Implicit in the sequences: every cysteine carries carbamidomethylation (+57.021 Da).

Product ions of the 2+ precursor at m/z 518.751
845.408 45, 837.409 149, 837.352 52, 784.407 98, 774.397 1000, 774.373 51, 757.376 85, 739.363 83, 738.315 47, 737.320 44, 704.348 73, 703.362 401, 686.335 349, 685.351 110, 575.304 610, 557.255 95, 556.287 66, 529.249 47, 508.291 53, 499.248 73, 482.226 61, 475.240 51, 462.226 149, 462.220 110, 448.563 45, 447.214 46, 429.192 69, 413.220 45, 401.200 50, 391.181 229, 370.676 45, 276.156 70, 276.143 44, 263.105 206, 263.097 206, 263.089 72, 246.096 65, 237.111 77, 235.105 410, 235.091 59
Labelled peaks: a2 (235.105) | b2 (263.105) | y2 (276.156) | y3 (391.181) | y4 (462.220) | y5 (575.304) | y6-H2O (685.351) | y6-NH3 (686.335) | y6 (703.362) | y7-NH3 (757.376) | y7 (774.397)
Best hit: DFAQLADEK
Probability correct: 99%
Mods: none
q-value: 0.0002
Species: Caulobacter vibrioides
Precursor neutral mass: 1035.487 Da
Stretches of unproven order: D1-F2, E8-K9

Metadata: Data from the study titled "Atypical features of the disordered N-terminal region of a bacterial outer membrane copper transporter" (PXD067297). The sample originates from Caulobacter vibrioides NA1000. Experimental condition: strain: NA1000; medium: PYE. The protease here was trypsin. For these measurements the instrument was timsTOF Pro.